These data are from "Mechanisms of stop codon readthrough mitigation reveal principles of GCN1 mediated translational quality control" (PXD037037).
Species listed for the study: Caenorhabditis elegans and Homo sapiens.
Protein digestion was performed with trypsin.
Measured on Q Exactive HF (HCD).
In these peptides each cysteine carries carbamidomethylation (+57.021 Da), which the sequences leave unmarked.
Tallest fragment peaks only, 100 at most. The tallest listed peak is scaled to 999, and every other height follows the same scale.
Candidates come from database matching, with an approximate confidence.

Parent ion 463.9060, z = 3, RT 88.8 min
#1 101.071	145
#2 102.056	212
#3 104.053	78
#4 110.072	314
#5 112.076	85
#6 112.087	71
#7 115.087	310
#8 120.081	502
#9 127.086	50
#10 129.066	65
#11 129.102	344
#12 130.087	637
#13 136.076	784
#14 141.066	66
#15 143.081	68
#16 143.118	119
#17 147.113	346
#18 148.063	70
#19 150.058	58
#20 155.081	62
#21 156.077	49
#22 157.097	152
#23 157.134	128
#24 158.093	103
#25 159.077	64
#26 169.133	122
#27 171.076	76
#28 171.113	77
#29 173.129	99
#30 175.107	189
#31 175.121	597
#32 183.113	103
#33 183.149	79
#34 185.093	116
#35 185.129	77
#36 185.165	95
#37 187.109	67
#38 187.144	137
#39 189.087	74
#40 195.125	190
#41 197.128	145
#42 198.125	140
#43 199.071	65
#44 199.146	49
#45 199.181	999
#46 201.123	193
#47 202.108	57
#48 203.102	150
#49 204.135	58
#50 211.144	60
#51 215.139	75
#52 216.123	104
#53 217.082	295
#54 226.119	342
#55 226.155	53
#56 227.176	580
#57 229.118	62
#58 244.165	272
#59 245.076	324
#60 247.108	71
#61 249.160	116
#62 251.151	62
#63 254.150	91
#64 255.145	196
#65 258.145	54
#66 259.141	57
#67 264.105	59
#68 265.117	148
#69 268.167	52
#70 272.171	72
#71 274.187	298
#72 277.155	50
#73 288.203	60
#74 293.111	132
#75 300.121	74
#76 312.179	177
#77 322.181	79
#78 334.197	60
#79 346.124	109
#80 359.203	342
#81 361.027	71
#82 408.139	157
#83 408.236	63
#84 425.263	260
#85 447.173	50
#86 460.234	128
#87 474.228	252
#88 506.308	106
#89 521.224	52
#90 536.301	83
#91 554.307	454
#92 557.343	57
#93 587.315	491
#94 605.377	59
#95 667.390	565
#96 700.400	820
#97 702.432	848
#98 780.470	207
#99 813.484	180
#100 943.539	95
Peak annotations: y1 (175.12), y2 (312.18), y3 (425.26), y4 (554.31), y5 (667.39), y5 2+ (334.20), y6 (780.47), y7 (943.54), b2 (203.10), b4 (447.17), y1-NH3 (158.09), y3-NH3 (408.24), y4-H2O (536.30), b2-H2O (185.09), b3-H2O (300.12), a2 (175.11), internal-TDE (346.12), internal-DEY (408.14), internal-DEYI (521.22), immonium E (102.06), immonium H (110.07), immonium R-NH3 (112.09), immonium Y (136.08)
Peptide call: TTDEYILELHR, confident, 99%
Modifications: none; Molecular formula: C61H96N16O21; Monoisotopic mass: 1388.6936 Da; Precursor error: +1.9 ppm; Explained intensity: 27%; Bond coverage: 8 of 10; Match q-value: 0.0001; Protein match: Lipase (lipl-7, O17766); Species: Caenorhabditis elegans; Precursor neutral mass: 1388.696 Da; Order not fixed by the main ion series: D3-E4